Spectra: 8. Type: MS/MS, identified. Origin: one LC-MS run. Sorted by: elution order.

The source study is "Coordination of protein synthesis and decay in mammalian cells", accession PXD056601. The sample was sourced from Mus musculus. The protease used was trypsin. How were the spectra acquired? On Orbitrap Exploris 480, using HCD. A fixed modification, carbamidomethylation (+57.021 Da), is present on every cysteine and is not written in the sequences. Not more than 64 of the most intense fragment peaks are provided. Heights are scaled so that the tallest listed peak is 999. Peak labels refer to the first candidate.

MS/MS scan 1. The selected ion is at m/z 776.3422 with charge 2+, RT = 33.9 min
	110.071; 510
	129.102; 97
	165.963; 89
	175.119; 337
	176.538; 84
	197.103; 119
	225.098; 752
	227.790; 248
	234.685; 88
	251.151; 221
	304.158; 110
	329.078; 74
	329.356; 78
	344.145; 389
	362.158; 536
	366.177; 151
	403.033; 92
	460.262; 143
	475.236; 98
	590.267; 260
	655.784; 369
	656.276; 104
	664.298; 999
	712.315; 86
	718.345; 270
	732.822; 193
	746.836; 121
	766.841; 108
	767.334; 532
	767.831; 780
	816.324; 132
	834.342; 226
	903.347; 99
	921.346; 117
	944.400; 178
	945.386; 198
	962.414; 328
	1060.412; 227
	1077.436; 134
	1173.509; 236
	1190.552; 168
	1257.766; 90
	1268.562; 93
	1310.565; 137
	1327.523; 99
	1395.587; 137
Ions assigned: 175.119 y1+; 304.158 y2+; 460.262 y3+; 718.345 y5+; 962.414 y7+; 1077.436 y8+; 664.298 y10++; 732.822 y11++; 225.098 b2+; 362.158 b3+; 475.236 b4+; 590.267 b5+; 834.342 b7+; 944.400 y7-H2O+; 1060.412 y8-NH3+; 1173.509 y9-NH3+; 1310.565 y10-NH3+; 655.784 y10-NH3++; 344.145 b3-H2O+; 816.324 b7-H2O+; 197.103 a2+; 767.334 precursor-H2O++; 767.831 precursor-NH3++; 251.151 internal HL; 366.177 internal HLD; 110.071 imm. H
Best hit: SHHLDEDEERER
P(correct): 0.99
Measured neutral mass: 1550.670 Da
Order taken from the database: E6-D7

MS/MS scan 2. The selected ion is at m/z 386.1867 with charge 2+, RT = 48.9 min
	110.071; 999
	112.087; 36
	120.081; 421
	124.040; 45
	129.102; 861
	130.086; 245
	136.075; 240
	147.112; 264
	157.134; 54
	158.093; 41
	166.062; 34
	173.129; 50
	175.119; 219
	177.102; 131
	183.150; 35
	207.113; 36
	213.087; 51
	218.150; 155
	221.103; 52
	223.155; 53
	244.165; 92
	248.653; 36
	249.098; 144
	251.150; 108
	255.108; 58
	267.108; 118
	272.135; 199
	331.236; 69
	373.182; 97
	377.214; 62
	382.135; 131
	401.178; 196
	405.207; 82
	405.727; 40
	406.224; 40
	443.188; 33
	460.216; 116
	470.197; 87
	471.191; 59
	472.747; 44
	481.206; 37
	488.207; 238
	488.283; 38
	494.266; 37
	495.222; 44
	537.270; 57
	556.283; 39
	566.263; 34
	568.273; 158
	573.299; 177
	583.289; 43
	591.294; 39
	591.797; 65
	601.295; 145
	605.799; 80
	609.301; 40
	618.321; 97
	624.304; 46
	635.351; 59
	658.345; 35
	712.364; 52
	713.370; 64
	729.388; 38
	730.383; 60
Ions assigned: 147.112 y1+; 537.270 y5+; 624.304 y6+; 129.102 y1-H2O+; 130.086 y1-NH3+; 207.113 a2+; 120.081 imm. F
Best hit: FSATSMK
P(correct): 0.90
Measured neutral mass: 770.359 Da
Order taken from the database: A3-M6
Looks chimeric with: RDESLKVDEHLAK/4 at m/z 385.71, with 218.150 y2+; 272.135 b2+; 331.236 y3+; 401.178 b3+; 488.207 b4+; 601.295 b5+; 712.364 y6+; 729.388 b6+

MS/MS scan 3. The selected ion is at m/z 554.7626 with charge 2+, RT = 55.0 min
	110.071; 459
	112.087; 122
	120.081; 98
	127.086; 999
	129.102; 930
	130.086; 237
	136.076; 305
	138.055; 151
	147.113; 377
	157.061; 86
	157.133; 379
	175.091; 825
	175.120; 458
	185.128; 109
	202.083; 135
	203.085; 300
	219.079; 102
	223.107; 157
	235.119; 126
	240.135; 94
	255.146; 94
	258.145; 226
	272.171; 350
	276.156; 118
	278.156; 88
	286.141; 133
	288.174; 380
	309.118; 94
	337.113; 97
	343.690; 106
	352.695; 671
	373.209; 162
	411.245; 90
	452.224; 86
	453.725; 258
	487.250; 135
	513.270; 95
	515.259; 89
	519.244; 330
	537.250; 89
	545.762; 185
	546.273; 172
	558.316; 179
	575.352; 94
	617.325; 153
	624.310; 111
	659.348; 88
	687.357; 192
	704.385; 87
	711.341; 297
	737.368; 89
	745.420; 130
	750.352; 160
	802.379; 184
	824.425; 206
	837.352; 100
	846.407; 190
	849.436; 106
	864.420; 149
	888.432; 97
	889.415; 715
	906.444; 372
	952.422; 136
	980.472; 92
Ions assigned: 175.120 y1+; 272.171 y2+; 288.174 y4++; 704.385 y5+; 352.695 y5++; 906.444 y7+; 453.725 y7++; 519.244 y8++; 203.085 b2+; 837.352 b7+; 255.146 y2-NH3+; 411.245 y3-NH3+; 558.316 y4-NH3+; 687.357 y5-NH3+; 343.690 y5-H2O++; 802.379 y6-NH3+; 888.432 y7-H2O+; 889.415 y7-NH3+; 175.091 a2+; 545.762 precursor-H2O++; 219.079 internal MS; 112.087 imm. R-NH3; 120.081 imm. F
Best hit: AMSDEFRPR
P(correct): 0.99
Measured neutral mass: 1107.511 Da
Order taken from the database: S3-D4, F6-R7

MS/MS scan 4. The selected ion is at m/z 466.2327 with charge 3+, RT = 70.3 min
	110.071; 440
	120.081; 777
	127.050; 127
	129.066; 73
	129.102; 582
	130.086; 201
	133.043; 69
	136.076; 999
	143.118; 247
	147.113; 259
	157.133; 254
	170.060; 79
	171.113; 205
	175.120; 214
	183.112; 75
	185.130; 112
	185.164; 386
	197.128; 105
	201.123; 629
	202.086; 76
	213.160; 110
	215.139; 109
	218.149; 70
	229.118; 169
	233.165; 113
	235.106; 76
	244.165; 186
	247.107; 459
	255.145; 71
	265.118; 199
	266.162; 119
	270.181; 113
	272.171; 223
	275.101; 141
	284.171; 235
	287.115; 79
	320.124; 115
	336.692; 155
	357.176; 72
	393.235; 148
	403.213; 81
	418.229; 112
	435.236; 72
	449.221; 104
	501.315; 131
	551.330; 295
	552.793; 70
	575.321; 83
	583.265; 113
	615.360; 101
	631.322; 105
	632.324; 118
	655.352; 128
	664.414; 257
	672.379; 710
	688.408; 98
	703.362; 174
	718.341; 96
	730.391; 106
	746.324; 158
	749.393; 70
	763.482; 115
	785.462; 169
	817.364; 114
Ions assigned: 175.120 y1+; 272.171 y2+; 501.315 y4+; 615.360 y5+; 672.379 y6+; 336.692 y6++; 785.462 y7+; 393.235 y7++; 552.793 y10++; 255.145 y2-NH3+; 655.352 y6-NH3+; 275.101 b2-H2O+; 265.118 a2+; 320.124 internal GDF; 120.081 imm. F; 136.076 imm. Y
Best hit: EYGDFLGNTKPR
P(correct): 0.99
Measured neutral mass: 1395.676 Da
Order taken from the database: E1-Y2, G3-F5, T9-K10

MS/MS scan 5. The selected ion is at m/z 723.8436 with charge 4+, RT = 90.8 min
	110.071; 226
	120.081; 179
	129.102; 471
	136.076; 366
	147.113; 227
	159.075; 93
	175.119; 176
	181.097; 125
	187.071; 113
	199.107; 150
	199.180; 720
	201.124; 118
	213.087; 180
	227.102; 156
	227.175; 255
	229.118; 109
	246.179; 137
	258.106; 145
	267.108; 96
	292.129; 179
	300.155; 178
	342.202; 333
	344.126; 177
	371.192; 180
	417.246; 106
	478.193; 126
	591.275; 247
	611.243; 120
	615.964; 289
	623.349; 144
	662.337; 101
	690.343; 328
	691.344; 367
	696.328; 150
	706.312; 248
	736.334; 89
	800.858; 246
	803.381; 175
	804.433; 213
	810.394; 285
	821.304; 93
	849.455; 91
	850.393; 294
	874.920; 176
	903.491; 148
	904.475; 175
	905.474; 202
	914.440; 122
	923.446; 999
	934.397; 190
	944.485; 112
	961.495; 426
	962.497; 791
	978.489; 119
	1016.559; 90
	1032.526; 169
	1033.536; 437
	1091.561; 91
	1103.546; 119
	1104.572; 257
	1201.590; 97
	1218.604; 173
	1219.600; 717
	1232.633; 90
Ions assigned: 147.113 y1+; 246.179 y2+; 623.349 y10++; 810.394 y14++; 874.920 y15++; 923.446 y16++; 615.964 y16+++; 292.129 b2+; 478.193 b4+; 591.275 b5+; 934.397 b8+; 129.102 y1-H2O+; 914.440 y16-H2O++; 300.155 internal ADI; 344.126 internal PDM; 136.076 imm. Y
Best hit: YQADIPDMLPEGDSDEREQSKLEVK
P(correct): 0.90
Measured neutral mass: 2891.345 Da
Order taken from the database: Y1-Q2, A3-D4, P6-M8, G12-D15, E16-E23
Looks chimeric with: LIDAAGTLGTDELR/2 at m/z 722.89, with 175.119 y1+; 227.175 b2+; 342.202 b3+; 417.246 y3+; 690.343 y6+; 904.475 y8+; 961.495 y9+; 1032.526 y10+

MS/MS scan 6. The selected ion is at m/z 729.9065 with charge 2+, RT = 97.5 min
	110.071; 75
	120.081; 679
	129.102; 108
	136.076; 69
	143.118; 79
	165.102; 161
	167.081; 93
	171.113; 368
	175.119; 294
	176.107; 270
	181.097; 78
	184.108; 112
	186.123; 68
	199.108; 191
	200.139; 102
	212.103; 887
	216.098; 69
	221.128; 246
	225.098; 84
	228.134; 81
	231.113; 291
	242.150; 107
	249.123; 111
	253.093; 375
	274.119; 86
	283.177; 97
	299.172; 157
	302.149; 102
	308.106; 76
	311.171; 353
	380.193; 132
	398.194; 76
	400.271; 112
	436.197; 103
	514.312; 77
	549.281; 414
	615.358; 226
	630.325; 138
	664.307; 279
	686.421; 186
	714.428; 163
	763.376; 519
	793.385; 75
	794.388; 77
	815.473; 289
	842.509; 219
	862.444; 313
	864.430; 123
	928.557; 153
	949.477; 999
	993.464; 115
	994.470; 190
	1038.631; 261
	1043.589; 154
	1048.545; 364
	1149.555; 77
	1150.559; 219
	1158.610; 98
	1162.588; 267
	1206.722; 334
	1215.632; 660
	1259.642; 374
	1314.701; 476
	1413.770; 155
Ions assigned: 175.119 y1+; 842.509 y8+; 1038.631 y10+; 1206.722 y12+; 253.093 b2+; 225.098 a2+; 110.071 imm. H
Best hit: DHPAPVPGLLSLSR
P(correct): 0.90
Measured neutral mass: 1457.798 Da
Order taken from the database: D1-H2, P3-A4, P5-V6, P7-S13

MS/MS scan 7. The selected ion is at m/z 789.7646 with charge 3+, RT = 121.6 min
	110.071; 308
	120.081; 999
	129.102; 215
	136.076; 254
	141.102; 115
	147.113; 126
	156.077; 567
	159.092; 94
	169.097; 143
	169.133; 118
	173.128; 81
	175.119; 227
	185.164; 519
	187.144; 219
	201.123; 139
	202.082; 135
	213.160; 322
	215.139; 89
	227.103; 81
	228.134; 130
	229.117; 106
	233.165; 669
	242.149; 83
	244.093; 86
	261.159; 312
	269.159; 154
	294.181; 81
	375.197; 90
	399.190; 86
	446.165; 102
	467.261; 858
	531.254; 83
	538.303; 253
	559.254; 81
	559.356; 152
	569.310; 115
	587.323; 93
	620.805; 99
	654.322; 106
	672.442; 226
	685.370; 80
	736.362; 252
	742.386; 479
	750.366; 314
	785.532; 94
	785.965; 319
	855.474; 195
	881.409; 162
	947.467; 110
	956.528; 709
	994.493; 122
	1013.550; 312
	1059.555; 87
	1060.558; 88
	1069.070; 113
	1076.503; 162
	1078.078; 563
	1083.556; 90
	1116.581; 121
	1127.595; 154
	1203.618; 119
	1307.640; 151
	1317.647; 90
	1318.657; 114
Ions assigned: 175.119 y1+; 559.356 y5+; 672.442 y6+; 785.532 y7+; 785.965 y14++; 956.528 y17++; 1013.550 y18++; 1078.078 y19++; 1127.595 y20++; 213.160 b2+; 1069.070 y19-H2O++; 185.164 a2+
Best hit: IVENPEDSRTLEAQIIALTVR
P(correct): 0.90
Measured neutral mass: 2366.272 Da
Order taken from the database: P5-D7, S8-Q14, A17-V20

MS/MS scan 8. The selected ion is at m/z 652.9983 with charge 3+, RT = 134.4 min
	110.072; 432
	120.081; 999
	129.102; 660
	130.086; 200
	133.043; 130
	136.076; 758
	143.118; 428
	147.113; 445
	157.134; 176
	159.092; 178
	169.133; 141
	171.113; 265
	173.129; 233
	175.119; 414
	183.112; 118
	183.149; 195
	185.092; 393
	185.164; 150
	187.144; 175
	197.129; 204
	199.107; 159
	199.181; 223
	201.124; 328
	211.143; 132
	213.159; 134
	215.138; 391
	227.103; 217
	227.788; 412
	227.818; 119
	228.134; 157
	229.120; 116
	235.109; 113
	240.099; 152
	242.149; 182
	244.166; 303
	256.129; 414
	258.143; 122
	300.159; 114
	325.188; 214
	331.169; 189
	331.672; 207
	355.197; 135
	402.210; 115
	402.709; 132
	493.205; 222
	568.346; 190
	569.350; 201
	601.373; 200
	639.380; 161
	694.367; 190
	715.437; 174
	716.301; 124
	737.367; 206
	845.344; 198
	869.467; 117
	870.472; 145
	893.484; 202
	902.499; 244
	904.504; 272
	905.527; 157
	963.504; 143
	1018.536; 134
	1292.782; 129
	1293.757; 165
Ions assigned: 175.119 y1+; 694.367 y5+; 904.504 y7+; 737.367 y12++; 185.092 b2+; 256.129 b3+; 355.197 b4+; 228.134 a3+; 242.149 internal AAV; 120.081 imm. F; 159.092 imm. W
Best hit: [+42.0106]-AAAVEPEVEDPLWSFVR
P(correct): 0.90
Measured neutral mass: 1955.973 Da
Order taken from the database: A1-A2, P6-D10, P11-L12, W13-V16